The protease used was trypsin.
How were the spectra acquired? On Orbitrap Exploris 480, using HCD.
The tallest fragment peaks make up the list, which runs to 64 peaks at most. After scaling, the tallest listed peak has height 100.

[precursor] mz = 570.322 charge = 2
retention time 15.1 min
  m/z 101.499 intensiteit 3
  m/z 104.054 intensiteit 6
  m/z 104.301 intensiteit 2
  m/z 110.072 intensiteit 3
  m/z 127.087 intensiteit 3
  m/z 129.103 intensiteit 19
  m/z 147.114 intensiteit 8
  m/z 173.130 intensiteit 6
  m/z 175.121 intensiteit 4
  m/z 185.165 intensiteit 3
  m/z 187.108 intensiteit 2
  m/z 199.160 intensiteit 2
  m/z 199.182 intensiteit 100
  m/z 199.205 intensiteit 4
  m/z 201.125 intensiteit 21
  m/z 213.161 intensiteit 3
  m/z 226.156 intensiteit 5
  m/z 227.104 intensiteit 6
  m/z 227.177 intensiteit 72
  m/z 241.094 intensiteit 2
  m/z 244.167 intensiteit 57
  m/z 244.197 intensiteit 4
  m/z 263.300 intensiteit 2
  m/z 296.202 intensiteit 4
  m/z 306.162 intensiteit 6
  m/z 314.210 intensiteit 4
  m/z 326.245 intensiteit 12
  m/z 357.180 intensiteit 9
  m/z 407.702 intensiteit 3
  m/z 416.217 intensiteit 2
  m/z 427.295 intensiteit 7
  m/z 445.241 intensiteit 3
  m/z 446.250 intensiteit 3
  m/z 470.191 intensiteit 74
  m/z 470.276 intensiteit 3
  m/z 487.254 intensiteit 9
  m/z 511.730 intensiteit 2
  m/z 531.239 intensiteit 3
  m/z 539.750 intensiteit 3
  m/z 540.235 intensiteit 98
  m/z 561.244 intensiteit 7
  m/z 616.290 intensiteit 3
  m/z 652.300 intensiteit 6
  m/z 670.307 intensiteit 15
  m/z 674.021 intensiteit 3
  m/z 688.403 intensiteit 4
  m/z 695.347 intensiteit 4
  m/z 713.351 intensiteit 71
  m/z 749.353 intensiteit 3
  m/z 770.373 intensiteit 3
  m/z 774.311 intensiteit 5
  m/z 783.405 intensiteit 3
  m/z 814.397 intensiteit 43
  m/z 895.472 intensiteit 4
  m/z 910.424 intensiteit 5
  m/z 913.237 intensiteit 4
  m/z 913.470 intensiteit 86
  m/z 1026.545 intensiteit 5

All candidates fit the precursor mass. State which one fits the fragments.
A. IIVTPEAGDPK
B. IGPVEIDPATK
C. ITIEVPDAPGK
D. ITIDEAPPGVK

Best fit: A

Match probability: 0.99
Fragment annotation: 129.103 [y1-H2O+], 147.114 [y1+], 173.130 [internal VT-CO], 185.165 [internal IV-CO], 199.182 [a2+], 201.125 [internal VT], 213.161 [internal IV], 226.156 [y2-H2O+], 227.104 [internal PE], 227.177 [b2+], 244.167 [y2+], 314.210 [internal IVT], 326.245 [b3+], 357.180 [y7++], 407.702 [y8++], 416.217 [y4+], 427.295 [b4+], 470.191 [internal PEAGD], 487.254 [y5+], 616.290 [y6+], 695.347 [y7-H2O+], 713.351 [y7+], 814.397 [y8+], 895.472 [y9-H2O+], 913.470 [y9+], 1026.545 [y10+]